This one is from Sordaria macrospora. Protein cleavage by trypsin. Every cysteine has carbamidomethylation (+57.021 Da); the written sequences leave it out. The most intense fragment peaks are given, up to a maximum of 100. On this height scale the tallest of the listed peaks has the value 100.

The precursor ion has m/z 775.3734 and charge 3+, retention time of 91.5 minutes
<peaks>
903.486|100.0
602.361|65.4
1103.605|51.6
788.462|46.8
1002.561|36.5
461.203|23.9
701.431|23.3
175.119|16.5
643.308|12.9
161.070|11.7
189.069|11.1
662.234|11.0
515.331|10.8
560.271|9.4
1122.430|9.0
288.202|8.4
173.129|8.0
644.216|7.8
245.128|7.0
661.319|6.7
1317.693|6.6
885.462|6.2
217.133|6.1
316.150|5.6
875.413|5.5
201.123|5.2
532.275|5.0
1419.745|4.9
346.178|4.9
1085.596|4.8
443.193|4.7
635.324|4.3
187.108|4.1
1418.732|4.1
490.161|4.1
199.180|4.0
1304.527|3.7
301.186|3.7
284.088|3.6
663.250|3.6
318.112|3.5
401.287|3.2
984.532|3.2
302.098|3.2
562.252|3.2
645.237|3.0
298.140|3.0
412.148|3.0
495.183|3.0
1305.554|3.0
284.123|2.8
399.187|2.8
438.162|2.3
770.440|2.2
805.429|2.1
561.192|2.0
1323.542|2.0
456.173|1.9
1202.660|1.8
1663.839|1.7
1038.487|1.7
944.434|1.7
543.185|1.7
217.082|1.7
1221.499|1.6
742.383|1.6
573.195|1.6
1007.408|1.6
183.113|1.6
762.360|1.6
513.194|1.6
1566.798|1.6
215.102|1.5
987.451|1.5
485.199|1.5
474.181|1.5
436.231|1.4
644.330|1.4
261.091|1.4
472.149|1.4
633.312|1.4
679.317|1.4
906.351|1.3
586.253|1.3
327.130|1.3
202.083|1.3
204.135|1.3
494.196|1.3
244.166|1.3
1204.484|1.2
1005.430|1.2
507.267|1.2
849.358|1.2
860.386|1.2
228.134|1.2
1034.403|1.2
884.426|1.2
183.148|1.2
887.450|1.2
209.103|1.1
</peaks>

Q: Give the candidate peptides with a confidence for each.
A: GMEGDATPFTDVTVDSVSNLLR
Reliability: secure
Lower-ranked matches: none

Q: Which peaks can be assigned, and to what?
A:
m/z 173.129: internal VT-CO
m/z 175.119: y1
m/z 183.113: internal VT-H2O
m/z 187.108: internal SV
m/z 189.069: b2
m/z 201.123: internal VT
m/z 202.083: internal SN
m/z 215.102: internal DV
m/z 217.082: internal TD
m/z 217.133: internal PF-CO
m/z 228.134: internal NL
m/z 245.128: internal PF
m/z 261.091: internal ME
m/z 284.088: internal EGD-H2O
m/z 288.202: y2
m/z 298.140: internal TDV-H2O
m/z 302.098: internal EGD
m/z 316.150: internal TDV
m/z 318.112: b3
m/z 346.178: internal TPF
m/z 401.287: y3
m/z 461.203: internal PFTD
m/z 472.149: b5-H2O
m/z 490.161: b5
m/z 515.331: y4
m/z 543.185: b6-H2O
m/z 560.271: internal PFTDV
m/z 561.192: b6
m/z 602.361: y5
m/z 661.319: internal PFTDVT
m/z 662.234: b7
m/z 701.431: y6
m/z 770.440: y7-H2O
m/z 788.462: y7
m/z 885.462: y8-H2O
m/z 903.486: y8
m/z 906.351: b9
m/z 984.532: y9-H2O
m/z 1002.561: y9
m/z 1007.408: b10
m/z 1085.596: y10-H2O
m/z 1103.605: y10
m/z 1122.430: b11
m/z 1202.660: y11
m/z 1221.499: b12
m/z 1304.527: b13-H2O
m/z 1317.693: y12
m/z 1418.732: y13
m/z 1419.745: y13 M+1

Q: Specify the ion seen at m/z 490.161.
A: Identity of m/z 490.161: b5 - the first 5 residues (GMEGD), charge 1+.

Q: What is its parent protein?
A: DNA-directed RNA polymerase subunit beta (SMACR_08679, A0A8S8ZMF5), residues 1087 to 1108; it is shared, with other genes numbering 1.

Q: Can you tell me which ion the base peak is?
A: For m/z 903.486, the assignment is y8: the last 8 residues (DSVSNLLR), charge 1+.

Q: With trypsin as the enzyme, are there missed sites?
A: No.